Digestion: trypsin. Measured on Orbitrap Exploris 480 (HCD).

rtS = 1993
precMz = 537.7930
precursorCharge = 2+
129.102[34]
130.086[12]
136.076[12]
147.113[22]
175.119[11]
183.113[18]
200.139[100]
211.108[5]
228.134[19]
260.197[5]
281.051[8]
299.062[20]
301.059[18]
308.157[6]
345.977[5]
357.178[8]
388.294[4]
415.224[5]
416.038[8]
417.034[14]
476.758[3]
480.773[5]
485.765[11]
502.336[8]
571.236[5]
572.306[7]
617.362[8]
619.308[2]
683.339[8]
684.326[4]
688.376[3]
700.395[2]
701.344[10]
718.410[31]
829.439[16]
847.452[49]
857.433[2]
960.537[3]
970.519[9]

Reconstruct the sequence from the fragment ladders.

Precursor m/z 537.7930, charge 2+, neutral mass 1073.571 Da.

The y ions, taken from the C-terminus, build up from water plus a proton (19.018):
y1 147.113: +128.095 = K
y2 260.197: +113.084 = L/I
y3 388.294: +128.097 = K
y4 502.336: +114.042 = N
y5 617.362: +115.026 = D
y6 718.410: +101.048 = T
y7 847.452: +129.042 = E
y8 960.537: +113.085 = L/I
From the final y ion to the whole peptide (MH+): 114.04 = N

For the b series, read from the N-terminus and start from a proton (1.007):
b2 228.134: +227.127 = tentatively A + R, or L/I + N, or Q + V, order unknown
b3 357.178: +129.044 = E

Calculated mass 1073.572 Da; matched peptide NLETDNKIK. Note that the steps do not separate L from I.

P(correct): 99%
Identified fragments:
m/z 129.102: y(1)-H2O
m/z 130.086: y(1)-NH3
m/z 147.113: y(1)
m/z 200.139: a(2)
m/z 211.108: b(2)-NH3
m/z 228.134: b(2)
m/z 260.197: y(2)
m/z 357.178: b(3)
m/z 388.294: y(3)
m/z 415.224: y(7)-H2O²⁺
m/z 480.773: y(8)²⁺
m/z 502.336: y(4)
m/z 617.362: y(5)
m/z 700.395: y(6)-H2O
m/z 718.410: y(6)
m/z 829.439: y(7)-H2O
m/z 847.452: y(7)
m/z 960.537: y(8)